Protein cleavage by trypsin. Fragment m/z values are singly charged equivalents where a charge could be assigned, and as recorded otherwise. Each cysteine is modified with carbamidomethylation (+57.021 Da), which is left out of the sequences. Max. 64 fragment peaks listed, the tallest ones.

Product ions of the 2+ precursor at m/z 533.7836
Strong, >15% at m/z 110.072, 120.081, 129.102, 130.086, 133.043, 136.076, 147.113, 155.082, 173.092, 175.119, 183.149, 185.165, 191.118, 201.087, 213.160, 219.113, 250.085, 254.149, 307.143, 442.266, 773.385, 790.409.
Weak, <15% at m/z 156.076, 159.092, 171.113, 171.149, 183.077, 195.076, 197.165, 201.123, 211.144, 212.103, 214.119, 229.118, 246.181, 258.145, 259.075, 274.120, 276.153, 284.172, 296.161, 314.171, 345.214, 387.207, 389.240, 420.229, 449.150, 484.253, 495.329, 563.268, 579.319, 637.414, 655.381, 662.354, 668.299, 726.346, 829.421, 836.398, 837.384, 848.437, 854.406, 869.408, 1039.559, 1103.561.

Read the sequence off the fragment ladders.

The precursor appears at m/z 533.7836 with charge 2+; its neutral mass is 1065.553 Da.

y series read C-terminus first; origin at water plus a proton (19.018):
y1 147.113: +128.095 = K
y2 276.153: +129.040 = E
y3 389.240: +113.087 = L/I
y4 579.319: +190.079 = W(+3.99)
y5 726.346: +147.027 = M(+15.99)
y6 854.406: +128.060 = Q
Difference between MH+ and the last y ion: 212.15 = perhaps L/I + V (order unknown)

These steps get as far as <212.15>QM(ox)W(kyn)LEK, leaving the gaps open. I and L are not distinguished.

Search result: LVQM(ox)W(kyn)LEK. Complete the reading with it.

LV accounts for the 212.15 gap (calc. 212.152).
The whole peptide comes to 1065.553 Da, against 1065.553 measured.

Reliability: good
Fragment matches: y1-H2O = 129.102, y1-NH3 = 130.086, y1 = 147.113, W immonium = 159.092, a2 = 185.165, b2 = 213.160, y2-H2O = 258.145, y2 = 276.153, y3 = 389.240, y4 = 579.319, y5-CH4SO = 662.354, y5 = 726.346, y6-CH4SO = 790.409, y6-H2O = 836.398, y6-NH3 = 837.384, y6 = 854.406